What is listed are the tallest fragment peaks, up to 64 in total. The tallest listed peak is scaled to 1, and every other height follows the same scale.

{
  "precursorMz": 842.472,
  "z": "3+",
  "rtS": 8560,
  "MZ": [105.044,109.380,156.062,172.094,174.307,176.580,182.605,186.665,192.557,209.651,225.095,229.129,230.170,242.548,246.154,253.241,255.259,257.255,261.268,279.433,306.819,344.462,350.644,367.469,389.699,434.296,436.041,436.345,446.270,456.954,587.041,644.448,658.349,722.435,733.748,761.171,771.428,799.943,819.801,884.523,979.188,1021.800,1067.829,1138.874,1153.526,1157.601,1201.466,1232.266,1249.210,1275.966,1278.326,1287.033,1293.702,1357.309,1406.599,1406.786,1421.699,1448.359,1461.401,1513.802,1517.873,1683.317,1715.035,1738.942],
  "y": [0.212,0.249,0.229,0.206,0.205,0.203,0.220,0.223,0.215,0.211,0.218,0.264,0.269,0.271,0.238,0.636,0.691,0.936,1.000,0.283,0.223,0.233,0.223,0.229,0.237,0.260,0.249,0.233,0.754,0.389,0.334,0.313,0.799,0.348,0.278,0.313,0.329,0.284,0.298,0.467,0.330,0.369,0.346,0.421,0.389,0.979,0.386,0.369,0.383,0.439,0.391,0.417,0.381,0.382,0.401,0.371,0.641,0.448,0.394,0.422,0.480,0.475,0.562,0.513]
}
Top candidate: [TMT6plex]-GK[TMT6plex]PLSYYTGSELLPDTVAR
Conf.: 0.90
Elemental formula: C109[13C]8H187N25[15N]2O34; Monoisotopic mass: 2524.3943 Da; From protein: CUB domain-containing protein (MGAL_10B092198, A0A8B6EFL6); Species: Mytilus galloprovincialis
Interpreted peaks:
y2-NH3: 229.129
intact tag: 230.170
y2: 246.154
y4: 446.270
b2: 644.448
y6: 658.349
y7: 771.428
y8: 884.523
y11: 1157.601
y13: 1421.699

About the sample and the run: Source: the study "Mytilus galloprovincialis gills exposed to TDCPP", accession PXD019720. Taxonomy: Mytilus galloprovincialis. The sample: run type: fraction series; material: gills; mixed conditions: control, solvent control (acetone) and TDCPP 10 µg/L at 7 and 28 days; extract: high pH reversed-phase peptide fraction; fraction: fraction 8. The digesting enzyme was trypsin. The instrument in this experiment was LTQ Orbitrap Elite.